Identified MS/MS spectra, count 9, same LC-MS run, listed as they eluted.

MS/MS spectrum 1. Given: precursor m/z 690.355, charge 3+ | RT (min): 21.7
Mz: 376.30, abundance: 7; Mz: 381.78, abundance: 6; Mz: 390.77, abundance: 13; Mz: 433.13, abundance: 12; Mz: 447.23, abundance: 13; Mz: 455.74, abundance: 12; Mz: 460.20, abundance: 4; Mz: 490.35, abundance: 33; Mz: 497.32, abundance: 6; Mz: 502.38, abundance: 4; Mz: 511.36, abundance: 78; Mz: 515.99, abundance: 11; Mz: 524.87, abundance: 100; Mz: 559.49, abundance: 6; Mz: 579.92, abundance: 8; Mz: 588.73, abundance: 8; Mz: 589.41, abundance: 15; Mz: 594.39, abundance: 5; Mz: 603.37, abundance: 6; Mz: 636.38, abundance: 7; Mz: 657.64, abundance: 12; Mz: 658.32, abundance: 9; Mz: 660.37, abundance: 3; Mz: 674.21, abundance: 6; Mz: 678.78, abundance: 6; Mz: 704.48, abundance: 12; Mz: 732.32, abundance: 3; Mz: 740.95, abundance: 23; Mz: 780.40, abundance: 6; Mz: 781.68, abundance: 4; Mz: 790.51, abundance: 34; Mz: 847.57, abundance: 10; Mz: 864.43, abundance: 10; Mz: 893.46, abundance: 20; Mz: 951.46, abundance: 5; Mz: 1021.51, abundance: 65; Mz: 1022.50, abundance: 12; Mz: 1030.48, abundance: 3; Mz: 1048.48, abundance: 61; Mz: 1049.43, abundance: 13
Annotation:
y1 376.30
b6^2+ 390.77
b7^2+ 447.23
y2 490.35
b8-H2O^2+ 502.38
b8^2+ 511.36
y7-H2O^2+ 515.99
y7^2+ 524.87
y8-H2O^2+ 579.92
y8^2+ 588.73
y3 589.41
b10-H2O^2+ 594.39
b10^2+ 603.37
b4 636.38
y4 704.48
b12^2+ 740.95
b6 780.40
b13^2+ 790.51
b14^2+ 847.57
y5 864.43
b7 893.46
y6 951.46
b8 1021.51
b8 13C 1022.50
y7 1048.48
y7 13C 1049.43
Peptide: [+229.1629]-HGPDSGLQPSC[+57.0215]DVNK[+229.1629]
How sure: almost certain
Modifications: a TMT 6/10/11-plex tag on the N-terminus, carbamidomethylation on C11 and a TMT 6/10/11-plex tag on K15

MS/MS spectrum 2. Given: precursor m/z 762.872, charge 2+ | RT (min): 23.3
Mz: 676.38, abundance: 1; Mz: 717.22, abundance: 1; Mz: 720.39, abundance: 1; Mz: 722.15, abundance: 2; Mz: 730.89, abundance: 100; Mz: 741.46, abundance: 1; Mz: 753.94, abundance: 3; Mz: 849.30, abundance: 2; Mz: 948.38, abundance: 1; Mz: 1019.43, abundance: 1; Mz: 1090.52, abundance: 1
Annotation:
precursor-H2O^2+ 753.94
b5 849.30
b6 948.38
b7 1019.43
b8 1090.52
Peptide: [+229.1629]-C[+57.0215]SNEEVAAM[+15.9949]IR
How sure: highly likely
Modifications: a TMT 6/10/11-plex tag on the N-terminus, carbamidomethylation on C1 and oxidation on M9

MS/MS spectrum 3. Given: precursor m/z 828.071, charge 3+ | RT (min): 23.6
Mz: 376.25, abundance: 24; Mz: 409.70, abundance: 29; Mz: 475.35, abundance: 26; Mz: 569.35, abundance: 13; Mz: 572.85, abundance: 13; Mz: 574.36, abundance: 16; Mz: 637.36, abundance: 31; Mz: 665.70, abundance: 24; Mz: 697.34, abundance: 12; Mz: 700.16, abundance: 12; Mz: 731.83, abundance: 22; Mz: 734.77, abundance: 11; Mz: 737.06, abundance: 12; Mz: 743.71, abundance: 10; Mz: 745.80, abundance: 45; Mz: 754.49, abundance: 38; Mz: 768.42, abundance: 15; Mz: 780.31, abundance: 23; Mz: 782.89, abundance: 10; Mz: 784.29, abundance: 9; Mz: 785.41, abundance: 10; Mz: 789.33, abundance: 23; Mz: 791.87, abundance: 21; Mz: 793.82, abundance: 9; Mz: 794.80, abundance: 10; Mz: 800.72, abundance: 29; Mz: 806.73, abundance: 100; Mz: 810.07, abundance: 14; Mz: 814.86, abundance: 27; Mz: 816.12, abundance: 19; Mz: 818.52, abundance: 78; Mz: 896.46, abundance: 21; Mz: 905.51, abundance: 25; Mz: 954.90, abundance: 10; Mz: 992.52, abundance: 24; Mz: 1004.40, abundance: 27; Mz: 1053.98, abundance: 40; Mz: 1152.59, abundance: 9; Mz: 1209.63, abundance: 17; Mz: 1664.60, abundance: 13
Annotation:
y1 376.25
y5^2+ 409.70
y2 475.35
b3 569.35
b8^2+ 572.85
y3 574.36
b9^2+ 637.36
b10^2+ 665.70
b4 697.34
b11-H2O^2+ 737.06
y11^2+ 743.71
b11^2+ 745.80
b5 768.42
b12-H2O^2+ 780.31
b12^2+ 789.33
y12^2+ 793.82
y5 818.52
b6 896.46
y6 905.51
b15^2+ 954.90
y7 992.52
b16^2+ 1004.40
b17^2+ 1053.98
y8 1152.59
y9 1209.63
b13 1664.60
Peptide: [+229.1629]-AMHQAQTM[+15.9949]EGC[+57.0215]SSPM[+15.9949]VVK[+229.1629]
How sure: almost certain
Modifications: a TMT 6/10/11-plex tag on the N-terminus, oxidation on M8, carbamidomethylation on C11, oxidation on M15 and a TMT 6/10/11-plex tag on K18

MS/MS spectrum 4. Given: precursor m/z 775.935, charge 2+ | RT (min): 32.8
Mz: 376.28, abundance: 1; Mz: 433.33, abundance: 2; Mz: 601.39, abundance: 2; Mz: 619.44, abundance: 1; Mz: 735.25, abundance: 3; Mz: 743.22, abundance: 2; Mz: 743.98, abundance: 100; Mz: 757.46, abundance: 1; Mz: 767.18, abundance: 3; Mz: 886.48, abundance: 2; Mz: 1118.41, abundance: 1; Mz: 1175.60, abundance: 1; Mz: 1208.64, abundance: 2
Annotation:
y1 376.28
b4 601.39
b6 757.46
precursor-H2O^2+ 767.18
b7 886.48
b10 1175.60
Peptide: [+229.1629]-IGSNGVEM[+15.9949]AAK[+229.1629]
How sure: highly likely
Modifications: a TMT 6/10/11-plex tag on the N-terminus, oxidation on M8 and a TMT 6/10/11-plex tag on K11

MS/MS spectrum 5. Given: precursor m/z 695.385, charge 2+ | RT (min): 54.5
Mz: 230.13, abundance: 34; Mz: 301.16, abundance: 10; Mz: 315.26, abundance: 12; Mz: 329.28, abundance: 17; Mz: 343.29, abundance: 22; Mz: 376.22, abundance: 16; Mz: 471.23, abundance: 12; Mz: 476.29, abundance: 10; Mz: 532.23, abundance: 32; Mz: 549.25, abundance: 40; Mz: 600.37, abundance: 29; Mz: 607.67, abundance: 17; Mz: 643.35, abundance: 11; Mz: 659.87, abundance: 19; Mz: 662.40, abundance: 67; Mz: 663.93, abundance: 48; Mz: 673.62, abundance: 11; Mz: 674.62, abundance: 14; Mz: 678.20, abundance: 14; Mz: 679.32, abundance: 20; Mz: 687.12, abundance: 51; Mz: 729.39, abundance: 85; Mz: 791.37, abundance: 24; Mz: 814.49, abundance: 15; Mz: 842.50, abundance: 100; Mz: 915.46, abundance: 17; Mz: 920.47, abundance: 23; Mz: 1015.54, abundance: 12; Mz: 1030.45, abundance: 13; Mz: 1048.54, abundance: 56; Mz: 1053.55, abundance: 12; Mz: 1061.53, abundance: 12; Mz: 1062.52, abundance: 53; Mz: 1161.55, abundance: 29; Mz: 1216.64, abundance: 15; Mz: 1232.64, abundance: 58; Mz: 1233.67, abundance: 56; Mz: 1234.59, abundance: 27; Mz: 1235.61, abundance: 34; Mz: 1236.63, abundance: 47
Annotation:
a1 301.16
b1 329.28
y1 376.22
b2 476.29
y6 1061.53
Peptide: [+229.1629]-VFC[+57.0215]SYQK[+229.1629]
How sure: highly likely
Modifications: a TMT 6/10/11-plex tag on the N-terminus, carbamidomethylation on C3 and a TMT 6/10/11-plex tag on K7

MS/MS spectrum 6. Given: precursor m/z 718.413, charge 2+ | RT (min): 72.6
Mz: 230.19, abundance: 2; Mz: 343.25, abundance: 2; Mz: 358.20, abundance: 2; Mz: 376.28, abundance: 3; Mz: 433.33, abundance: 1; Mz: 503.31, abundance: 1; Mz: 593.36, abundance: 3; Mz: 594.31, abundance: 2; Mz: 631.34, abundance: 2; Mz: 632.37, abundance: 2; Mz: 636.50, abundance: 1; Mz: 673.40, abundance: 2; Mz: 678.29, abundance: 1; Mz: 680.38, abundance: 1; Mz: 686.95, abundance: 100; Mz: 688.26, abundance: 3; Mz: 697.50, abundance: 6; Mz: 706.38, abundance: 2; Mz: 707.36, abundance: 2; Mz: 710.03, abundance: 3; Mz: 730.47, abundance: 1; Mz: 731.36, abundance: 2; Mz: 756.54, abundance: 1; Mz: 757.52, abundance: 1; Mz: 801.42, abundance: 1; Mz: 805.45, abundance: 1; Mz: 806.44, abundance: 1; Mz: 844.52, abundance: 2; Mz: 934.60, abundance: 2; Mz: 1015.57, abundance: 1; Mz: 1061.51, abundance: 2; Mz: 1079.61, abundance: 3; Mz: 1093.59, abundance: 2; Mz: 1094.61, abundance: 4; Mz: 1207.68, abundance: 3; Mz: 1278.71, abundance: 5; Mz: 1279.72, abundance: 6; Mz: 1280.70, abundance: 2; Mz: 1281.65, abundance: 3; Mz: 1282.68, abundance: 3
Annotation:
y1 376.28
y2 433.33
y3 593.36
b4 631.34
y4 706.38
Peptide: [+229.1629]-LC[+57.0215]GAVIC[+57.0215]GK[+229.1629]
How sure: highly likely
Modifications: a TMT 6/10/11-plex tag on the N-terminus, carbamidomethylation on C2, carbamidomethylation on C7 and a TMT 6/10/11-plex tag on K9

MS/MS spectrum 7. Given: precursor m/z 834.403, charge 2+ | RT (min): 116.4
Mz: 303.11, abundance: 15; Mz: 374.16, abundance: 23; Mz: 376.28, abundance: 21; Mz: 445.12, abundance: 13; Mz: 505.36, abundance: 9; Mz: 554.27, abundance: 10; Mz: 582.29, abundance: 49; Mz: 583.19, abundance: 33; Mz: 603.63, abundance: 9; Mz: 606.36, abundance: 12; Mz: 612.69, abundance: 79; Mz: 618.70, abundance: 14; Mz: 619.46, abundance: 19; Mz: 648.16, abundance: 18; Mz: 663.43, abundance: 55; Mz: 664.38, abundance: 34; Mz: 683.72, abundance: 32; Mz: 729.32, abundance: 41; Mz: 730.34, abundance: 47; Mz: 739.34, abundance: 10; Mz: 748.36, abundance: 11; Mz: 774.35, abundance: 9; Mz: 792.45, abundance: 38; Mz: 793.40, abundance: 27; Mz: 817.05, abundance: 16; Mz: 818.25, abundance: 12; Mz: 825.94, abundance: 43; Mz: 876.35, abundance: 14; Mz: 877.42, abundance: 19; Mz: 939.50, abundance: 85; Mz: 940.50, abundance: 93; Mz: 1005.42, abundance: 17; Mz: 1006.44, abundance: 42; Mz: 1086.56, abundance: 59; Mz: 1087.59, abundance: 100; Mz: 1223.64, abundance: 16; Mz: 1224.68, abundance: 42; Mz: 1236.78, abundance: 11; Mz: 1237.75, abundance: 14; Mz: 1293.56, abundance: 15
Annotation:
b2 303.11
b3 374.16
y1 376.28
b4 445.12
y2 505.36
a5 554.27
b5 582.29
y3 606.36
y8^2+ 612.69
y9^2+ 648.16
y4 663.43
y10^2+ 683.72
b6 729.32
y11^2+ 748.36
y5-H2O 774.35
y5 792.45
b7 876.35
y6 939.50
b8 1005.42
y7 1086.56
y8 1223.64
Peptide: [+42.0106]-MEAAHFFEGTEK[+229.1629]
How sure: almost certain
Modifications: acetylation on the N-terminus and a TMT 6/10/11-plex tag on K12

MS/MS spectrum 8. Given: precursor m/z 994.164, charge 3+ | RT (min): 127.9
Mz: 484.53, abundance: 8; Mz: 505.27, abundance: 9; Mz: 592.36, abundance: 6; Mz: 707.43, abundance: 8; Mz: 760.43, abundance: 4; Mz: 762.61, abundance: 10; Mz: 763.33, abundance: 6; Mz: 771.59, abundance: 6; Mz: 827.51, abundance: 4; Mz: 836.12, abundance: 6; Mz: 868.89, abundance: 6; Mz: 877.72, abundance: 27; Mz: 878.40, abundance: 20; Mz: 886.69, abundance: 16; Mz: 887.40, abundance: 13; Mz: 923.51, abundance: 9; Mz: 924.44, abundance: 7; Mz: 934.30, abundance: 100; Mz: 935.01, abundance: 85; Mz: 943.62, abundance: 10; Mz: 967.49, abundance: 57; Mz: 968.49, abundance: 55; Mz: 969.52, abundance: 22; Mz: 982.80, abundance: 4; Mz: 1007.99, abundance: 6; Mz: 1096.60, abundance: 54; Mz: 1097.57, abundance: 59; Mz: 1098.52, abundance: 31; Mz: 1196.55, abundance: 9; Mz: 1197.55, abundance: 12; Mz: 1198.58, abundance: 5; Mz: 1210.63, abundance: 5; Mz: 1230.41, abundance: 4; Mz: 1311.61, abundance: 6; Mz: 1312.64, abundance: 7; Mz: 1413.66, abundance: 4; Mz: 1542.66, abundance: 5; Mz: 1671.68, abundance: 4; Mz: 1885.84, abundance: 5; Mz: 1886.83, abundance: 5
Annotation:
y6^2+ 484.53
b2 or y2 505.27
b3 592.36
y4 707.43
b5 760.43
b12-H2O^2+ 762.61
b12^2+ 771.59
b14-H2O^2+ 877.72
b14^2+ 886.69
b6 923.51
b15-H2O^2+ 934.30
y6 967.49
y7 1096.60
b8 1097.57
b8 13C 1098.52
b9 1196.55
b10 1311.61
Peptide: [+229.1629]-FQSPAYSSVDTEETIEPYTTEK[+229.1629]
How sure: highly likely
Modifications: a TMT 6/10/11-plex tag on the N-terminus and a TMT 6/10/11-plex tag on K22

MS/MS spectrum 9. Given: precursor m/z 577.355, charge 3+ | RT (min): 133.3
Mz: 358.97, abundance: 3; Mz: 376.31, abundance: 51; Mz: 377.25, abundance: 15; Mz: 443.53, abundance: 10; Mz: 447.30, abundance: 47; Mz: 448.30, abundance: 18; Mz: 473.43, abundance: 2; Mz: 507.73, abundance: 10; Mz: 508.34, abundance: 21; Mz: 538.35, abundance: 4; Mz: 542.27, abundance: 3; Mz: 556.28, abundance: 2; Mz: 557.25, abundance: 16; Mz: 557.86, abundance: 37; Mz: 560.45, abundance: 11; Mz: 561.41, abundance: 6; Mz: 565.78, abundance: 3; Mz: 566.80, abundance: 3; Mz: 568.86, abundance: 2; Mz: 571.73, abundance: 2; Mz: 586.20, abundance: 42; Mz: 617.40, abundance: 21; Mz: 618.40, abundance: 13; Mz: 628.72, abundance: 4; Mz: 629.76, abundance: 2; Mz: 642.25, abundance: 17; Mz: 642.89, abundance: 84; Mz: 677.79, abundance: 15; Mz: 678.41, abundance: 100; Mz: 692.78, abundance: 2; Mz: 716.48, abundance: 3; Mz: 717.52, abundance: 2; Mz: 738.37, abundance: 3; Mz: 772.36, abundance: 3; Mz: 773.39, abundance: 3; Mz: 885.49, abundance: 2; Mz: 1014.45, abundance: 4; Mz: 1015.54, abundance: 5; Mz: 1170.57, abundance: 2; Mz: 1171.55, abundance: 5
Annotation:
y5^2+ 358.97
y1 376.31
y1 13C 377.25
b6^2+ 443.53
y2 447.30
y2 13C 448.30
b7^2+ 507.73
y3-H2O 542.27
b8^2+ 557.25
y3 560.45
b9^2+ 586.20
y4 617.40
b10^2+ 642.25
b11^2+ 677.79
y5 716.48
b5 772.36
b6 885.49
b7 1014.45
b9 1170.57
Peptide: [+229.1629]-TLAEQLEVGIAK[+229.1629]
How sure: almost certain
Modifications: a TMT 6/10/11-plex tag on the N-terminus and a TMT 6/10/11-plex tag on K12

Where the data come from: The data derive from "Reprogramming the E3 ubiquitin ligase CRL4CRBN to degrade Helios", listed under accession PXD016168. Species: Homo sapiens. Sample details: run type: fraction series; strain: Jurkat; material: cells; health: T-cell acute lymphoblastic leukemia cell line; time: 4 hours; tmt channels: vehicle (DMSO) x3, ALV1 1 µM, ALV2 1 µM; fraction: 3. Peptides were generated by digestion with trypsin. Recorded with CID fragmentation (instrument: Orbitrap Fusion Lumos). The fragment scans are low resolution (about ±0.5 m/z).